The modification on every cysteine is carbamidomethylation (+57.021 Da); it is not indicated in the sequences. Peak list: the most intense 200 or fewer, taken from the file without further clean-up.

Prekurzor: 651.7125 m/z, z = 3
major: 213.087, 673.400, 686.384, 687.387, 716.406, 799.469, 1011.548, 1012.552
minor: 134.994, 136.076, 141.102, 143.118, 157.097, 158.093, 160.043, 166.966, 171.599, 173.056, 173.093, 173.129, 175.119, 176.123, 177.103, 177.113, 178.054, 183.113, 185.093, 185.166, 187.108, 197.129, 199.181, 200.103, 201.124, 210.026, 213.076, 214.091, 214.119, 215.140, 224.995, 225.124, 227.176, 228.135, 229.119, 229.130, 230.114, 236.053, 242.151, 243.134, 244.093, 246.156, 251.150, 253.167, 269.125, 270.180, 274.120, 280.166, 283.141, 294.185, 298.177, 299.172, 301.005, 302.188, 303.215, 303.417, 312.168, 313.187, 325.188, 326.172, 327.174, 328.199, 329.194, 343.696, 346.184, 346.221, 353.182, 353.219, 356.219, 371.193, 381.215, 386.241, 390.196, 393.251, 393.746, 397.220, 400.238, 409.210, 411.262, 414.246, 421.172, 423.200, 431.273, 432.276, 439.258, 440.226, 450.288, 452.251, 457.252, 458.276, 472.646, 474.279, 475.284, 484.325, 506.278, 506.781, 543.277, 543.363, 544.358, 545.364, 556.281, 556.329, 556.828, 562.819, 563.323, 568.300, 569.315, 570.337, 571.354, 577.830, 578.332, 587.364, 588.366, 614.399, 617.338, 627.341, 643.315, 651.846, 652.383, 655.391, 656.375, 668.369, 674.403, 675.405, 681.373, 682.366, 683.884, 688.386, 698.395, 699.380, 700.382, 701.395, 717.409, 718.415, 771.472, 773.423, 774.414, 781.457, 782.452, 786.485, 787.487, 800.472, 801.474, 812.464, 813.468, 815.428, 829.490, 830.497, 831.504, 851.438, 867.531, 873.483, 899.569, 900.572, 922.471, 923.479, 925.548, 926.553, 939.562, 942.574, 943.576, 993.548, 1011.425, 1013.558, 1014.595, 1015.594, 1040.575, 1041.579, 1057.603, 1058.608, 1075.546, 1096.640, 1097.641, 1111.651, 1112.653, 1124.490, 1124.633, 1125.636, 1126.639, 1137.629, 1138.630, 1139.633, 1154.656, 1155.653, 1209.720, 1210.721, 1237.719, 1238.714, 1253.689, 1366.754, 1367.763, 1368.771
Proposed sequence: IRTSIDIPDLIEIQK(+43.01)R, probability 0.90
PTMs: carbamylation on K15
Chemical formula: C85H149N25O27
Explained intensity: 73%
Backbone bonds with an ion: 12 of 15
Taxon: Candidatus Nitrospira
Neutral mass: 1952.116 Da
Peaks accounted for: 158.093 y1-17, 173.129 int. SI-28, 175.119 y1, 176.123 y1 iso1, 183.113 int. SI-18, 185.093 int. PD-28, 199.181 int. LI-28, 201.124 int. SI, 213.087 int. PD, 214.091 int. PD iso1, 215.140 int. IE-28, 225.124 int. IE-18, 227.176 int. LI, 229.119 int. ID, 229.130 y3-17(2+), 242.151 int. IQ, 243.134 int. IE, 253.167 b2-17, 294.185 y4(2+), 326.172 int. DIP, 327.174 int. DIP iso1, 329.194 y2-17, 343.696 b6(2+), 346.221 y2, 353.182 int. EIQ-18, 356.219 int. LIE, 371.193 int. EIQ, 400.238 b7(2+), 439.258 int. IDIP, 457.252 y3-17, 458.276 b4, 474.279 y3, 475.284 y3 iso1, 506.278 b9(2+), 506.781 b9(2+) iso1, 543.363 a5, 562.819 b10(2+), 563.323 b10(2+) iso1, 568.300 int. PDLIE, 569.315 y9-17(2+), 570.337 y4-17, 571.354 b5, 577.830 y9(2+), 578.332 y9(2+) iso1, 587.364 y4, 588.366 y4 iso1, 668.369 b6-18, 683.884 b12(2+), 686.384 b6, 687.387 b6 iso1, 688.386 b6 iso2, 698.395 y5-18, 699.380 y5-17, 700.382 y5-17 iso1, 716.406 y5, 717.409 y5 iso1, 718.415 y5 iso2, 771.472 a7, 781.457 b7-18, 799.469 b7, 800.472 b7 iso1, 801.474 b7 iso2, 812.464 y6-17, 813.468 y6-17 iso1, 829.490 y6, 830.497 y6 iso1, 831.504 y6 iso2, 925.548 y7-17, 926.553 y7-17 iso1, 942.574 y7, 943.576 y7 iso1, 1011.548 b9, 1012.552 b9 iso1, 1013.558 b9 iso2, 1040.575 y8-17, 1041.579 y8-17 iso1, 1057.603 y8, 1058.608 y8 iso1, 1096.640 a10, 1097.641 a10 iso1, 1124.633 b10, 1125.636 b10 iso1, 1126.639 b10 iso2, 1137.629 y9-17, 1138.630 y9-17 iso1, 1139.633 y9-17 iso2, 1154.656 y9, 1155.653 y9 iso1, 1209.720 a11, 1210.721 a11 iso1, 1237.719 b11, 1238.714 b11 iso1, 1366.754 b12, 1367.763 b12 iso1, 1368.771 b12 iso2

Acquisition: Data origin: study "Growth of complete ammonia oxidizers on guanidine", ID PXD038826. Taxon: Candidatus Nitrospira inopinata. Proteomics of the comammox bacterium Nitrospira inopinata grown on guanidine or ammonium as sole substrate. The design compares protein expression between the two substrate treatments, with replicate cultures. Digestion: trypsin. How were the spectra acquired? On Q Exactive HF, using HCD.